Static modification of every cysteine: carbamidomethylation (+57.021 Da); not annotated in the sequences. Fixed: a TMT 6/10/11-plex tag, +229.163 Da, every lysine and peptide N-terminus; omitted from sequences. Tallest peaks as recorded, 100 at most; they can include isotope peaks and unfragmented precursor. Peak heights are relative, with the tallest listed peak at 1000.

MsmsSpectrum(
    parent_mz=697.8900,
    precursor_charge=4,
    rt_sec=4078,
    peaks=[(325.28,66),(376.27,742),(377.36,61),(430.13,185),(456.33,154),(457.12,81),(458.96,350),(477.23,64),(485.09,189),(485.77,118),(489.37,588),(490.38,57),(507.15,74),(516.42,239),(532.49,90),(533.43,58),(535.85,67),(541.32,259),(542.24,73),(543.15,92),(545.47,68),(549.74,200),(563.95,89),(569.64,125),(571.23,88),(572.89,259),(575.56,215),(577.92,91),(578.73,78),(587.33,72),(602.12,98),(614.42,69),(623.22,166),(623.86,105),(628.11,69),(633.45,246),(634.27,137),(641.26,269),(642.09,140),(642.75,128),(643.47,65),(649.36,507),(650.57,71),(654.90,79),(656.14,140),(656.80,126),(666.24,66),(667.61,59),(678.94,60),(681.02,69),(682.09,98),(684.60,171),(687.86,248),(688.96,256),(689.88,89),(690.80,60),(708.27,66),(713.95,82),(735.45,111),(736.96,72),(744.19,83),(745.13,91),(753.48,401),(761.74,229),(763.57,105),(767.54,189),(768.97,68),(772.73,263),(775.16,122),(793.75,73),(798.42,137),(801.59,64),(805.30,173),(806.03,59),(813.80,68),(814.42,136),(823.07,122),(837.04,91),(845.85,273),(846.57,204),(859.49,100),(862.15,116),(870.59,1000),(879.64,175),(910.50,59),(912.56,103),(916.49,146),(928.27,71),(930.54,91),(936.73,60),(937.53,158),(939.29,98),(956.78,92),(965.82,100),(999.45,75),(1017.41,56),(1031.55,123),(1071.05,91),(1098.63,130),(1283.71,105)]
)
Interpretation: LIDLNNGEGQIFTIDGPLCLK (confident, 99%)
Molecular formula: C119[13C]8H208N28[15N]2O37S | Explained intensity: 44% | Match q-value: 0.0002 | From protein: Integrator complex subunit 14 (INTS14, Q96SY0) | Location: 175-195 | Taxon: Homo sapiens | Neutral mass: 2787.531 Da
Fragment annotation: 325.28 is y(3)++; 376.27 is y(1); 377.36 is y(1) M+1; 456.33 is b(2); 458.96 is y(6)++; 489.37 is y(2); 490.38 is y(2) M+1; 516.42 is y(7)++; 571.23 is b(3); 649.36 is y(3); 684.60 is b(4); 753.48 is y(11)++; 763.57 is b(12)-H2O++; 772.73 is b(12)++; 798.42 is b(5); 823.07 is b(13)++; 845.85 is y(13)++; 859.49 is y(5); 870.59 is b(14)-H2O++; 879.64 is b(14)++; 910.50 is y(14)++; 912.56 is b(6); 916.49 is y(6); 939.29 is y(15)++; 965.82 is b(16)++; 1031.55 is y(7); 1098.63 is b(8); 1283.71 is b(10)

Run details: This sample is of Homo sapiens origin. Lysates reduced (TCEP), alkylated (iodoacetamide), SP3 on-bead Lys-C/trypsin digestion, TMT labelling, pooling, high-pH reversed-phase fractionation into 24 fractions; LC-MS/MS with FAIMS on Orbitrap Fusion. Sample conditions: material: cell line lysate. Digestion protease: trypsin. Acquired on Orbitrap Fusion with CID. Fragment masses are of low resolution, good to about 0.5 m/z.